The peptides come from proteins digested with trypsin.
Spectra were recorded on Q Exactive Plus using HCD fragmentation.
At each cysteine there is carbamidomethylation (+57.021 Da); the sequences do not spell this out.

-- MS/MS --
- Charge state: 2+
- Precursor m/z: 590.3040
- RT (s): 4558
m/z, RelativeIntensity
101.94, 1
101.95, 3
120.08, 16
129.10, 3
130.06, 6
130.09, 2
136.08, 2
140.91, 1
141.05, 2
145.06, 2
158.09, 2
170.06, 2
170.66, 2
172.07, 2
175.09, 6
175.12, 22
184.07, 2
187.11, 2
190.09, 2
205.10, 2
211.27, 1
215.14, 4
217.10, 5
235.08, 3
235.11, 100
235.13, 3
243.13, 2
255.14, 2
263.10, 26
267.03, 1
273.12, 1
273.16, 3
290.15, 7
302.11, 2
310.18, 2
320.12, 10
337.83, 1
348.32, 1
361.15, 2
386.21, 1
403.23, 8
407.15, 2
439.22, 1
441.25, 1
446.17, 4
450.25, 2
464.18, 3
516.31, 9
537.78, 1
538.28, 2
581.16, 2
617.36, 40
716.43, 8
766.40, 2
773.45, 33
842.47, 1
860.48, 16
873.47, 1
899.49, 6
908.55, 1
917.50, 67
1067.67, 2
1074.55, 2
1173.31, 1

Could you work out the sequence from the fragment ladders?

Taking the precursor at m/z 590.3040 with its charge of 2+, we get a neutral mass of 1178.593 Da.

y series, read from the C-terminus, starting from water plus a proton (19.018):
y1 175.12: +156.10 = R
y2 290.15: +115.03 = D
y3 403.23: +113.08 = L/I
y4 516.31: +113.08 = L/I
y5 617.36: +101.05 = T
y6 716.43: +99.07 = V
y7 773.45: +57.02 = G
y8 860.48: +87.03 = S
y9 917.50: +57.02 = G
From the last y ion to the whole peptide (MH+): 262.10 = a mass that would fit D + F, or M + M

b ions in order from the N-terminus, measured from a proton (1.007):
b2 263.10: +262.09 = a mass that would fit D + F, or M + M
b3 320.12: +57.02 = G
b4 407.15: +87.03 = S
b5 464.18: +57.03 = G

What the steps support is [gap 262.09]GSGVTLLDR; they leave the rest open. Mass does not tell L from I, so L stands for either.

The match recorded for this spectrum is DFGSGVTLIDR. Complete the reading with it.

262.09 Da is DF, whose residues add up to 262.095.
Total: 1178.593 Da calculated, 1178.593 Da from the precursor.

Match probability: 99%
Identified fragments: 120.08: imm F, 145.06: int. GS, 158.09: y1-NH3, 175.12: y1, 205.10: int. FG, 215.14: int. TL, 235.11: a2, 263.10: b2, 273.12: y2-NH3, 290.15: y2, 302.11: b3-H2O, 320.12: b3, 386.21: y3-NH3, 403.23: y3, 407.15: b4, 446.17: b5-H2O, 450.25: y9-H2O(2+), 464.18: b5, 516.31: y4, 617.36: y5, 716.43: y6, 773.45: y7, 842.47: y8-H2O, 860.48: y8, 899.49: y9-H2O, 917.50: y9